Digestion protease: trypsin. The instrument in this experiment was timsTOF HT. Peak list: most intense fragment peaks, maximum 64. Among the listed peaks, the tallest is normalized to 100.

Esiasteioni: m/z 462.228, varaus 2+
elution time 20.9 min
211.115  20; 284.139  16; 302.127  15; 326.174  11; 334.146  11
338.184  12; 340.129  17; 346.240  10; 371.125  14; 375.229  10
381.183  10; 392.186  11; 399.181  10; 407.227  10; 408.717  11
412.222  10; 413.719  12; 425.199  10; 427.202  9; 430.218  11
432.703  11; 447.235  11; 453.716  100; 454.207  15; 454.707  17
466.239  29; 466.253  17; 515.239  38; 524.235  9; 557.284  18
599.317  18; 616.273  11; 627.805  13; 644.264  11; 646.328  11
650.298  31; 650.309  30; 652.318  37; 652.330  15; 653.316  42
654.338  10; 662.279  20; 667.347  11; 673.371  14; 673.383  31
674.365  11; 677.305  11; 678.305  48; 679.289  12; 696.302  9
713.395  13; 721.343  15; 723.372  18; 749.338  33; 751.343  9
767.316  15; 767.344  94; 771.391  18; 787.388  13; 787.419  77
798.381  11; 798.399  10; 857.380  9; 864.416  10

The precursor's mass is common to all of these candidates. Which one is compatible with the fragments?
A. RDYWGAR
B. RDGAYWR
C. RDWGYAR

Chosen: C (RDWGYAR). Matched b and y fragment ions: 4 for A, 3 for B and 6 for C.

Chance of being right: 0.99
Peak labels: 392.19 = y3-NH3, 430.22 = a3, 453.72 = precursor-NH3^2+, 466.24 = y4, 515.24 = b4, 650.31 = a5, 652.32 = y5, 678.31 = b5, 721.34 = a6, 749.34 = b6, 767.34 = y6